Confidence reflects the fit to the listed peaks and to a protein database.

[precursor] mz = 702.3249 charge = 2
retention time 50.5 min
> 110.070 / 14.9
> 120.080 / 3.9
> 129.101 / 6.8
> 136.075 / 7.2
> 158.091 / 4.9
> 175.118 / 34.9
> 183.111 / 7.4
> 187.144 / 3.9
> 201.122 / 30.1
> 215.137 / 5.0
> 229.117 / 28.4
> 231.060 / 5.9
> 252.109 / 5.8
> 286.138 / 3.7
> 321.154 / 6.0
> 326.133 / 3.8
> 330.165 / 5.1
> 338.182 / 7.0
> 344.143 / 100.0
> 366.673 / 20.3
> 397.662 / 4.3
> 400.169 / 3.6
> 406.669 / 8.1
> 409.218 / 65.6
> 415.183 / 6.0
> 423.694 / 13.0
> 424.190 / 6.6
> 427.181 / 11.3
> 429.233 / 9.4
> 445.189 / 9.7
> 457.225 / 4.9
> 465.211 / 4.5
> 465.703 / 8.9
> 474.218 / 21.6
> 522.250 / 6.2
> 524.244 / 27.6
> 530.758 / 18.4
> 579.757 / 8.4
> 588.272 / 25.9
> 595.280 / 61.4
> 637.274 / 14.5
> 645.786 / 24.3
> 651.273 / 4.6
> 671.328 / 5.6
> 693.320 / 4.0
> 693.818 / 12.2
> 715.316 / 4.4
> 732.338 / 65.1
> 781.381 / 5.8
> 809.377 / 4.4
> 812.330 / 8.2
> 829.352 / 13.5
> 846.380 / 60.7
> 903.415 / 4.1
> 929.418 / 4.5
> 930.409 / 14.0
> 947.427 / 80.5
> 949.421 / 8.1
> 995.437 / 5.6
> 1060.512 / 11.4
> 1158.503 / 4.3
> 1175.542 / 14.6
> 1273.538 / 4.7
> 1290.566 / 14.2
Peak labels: 175.118 y1 | 338.182 y2 | 409.218 y3 | 524.244 y4 | 595.280 y5 | 732.338 y6 | 366.673 y6^2 | 846.380 y7 | 423.694 y7^2 | 947.427 y8 | 474.218 y8^2 | 1060.512 y9 | 530.758 y9^2 | 1175.542 y10 | 588.272 y10^2 | 1290.566 y11 | 645.786 y11^2 | 229.117 b2 | 344.143 b3 | 457.225 b4 | 809.377 b7 | 995.437 b9 | 158.091 y1-NH3 | 321.154 y2-NH3 | 715.316 y6-NH3 | 829.352 y7-NH3 | 415.183 y7-NH3^2 | 929.418 y8-H2O | 930.409 y8-NH3 | 465.211 y8-H2O^2 | 465.703 y8-NH3^2 | 522.250 y9-NH3^2 | 1158.503 y10-NH3 | 579.757 y10-NH3^2 | 1273.538 y11-NH3 | 637.274 y11-NH3^2 | 326.133 b3-H2O | 201.122 a2 | 429.233 a4 | 781.381 a7 | 693.320 prec-H2O^2 | 693.818 prec-NH3^2 | 187.144 LT-CO internal | 215.137 LT internal | 231.060 DD internal | 252.109 NH internal | 330.165 DLT internal | 424.190 TNHA internal | 445.189 DDLT internal | 110.070 imm. H | 136.075 imm. Y
ID: IDDLTNHADAYR
Confidence: almost certain
Elemental formula: C59H90N18O22; Calculated monoisotopic mass: 1402.6477 Da; Backbone bonds with an ion: 11 of 11; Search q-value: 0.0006; Neutral mass: 1402.635 Da; Peptide ends: one end was not made by the enzyme; Residues whose order the peaks leave open: none

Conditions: Proteolysis was carried out with trypsin. The fragmentation method was HCD, and the measurements were made on Orbitrap Exploris 480.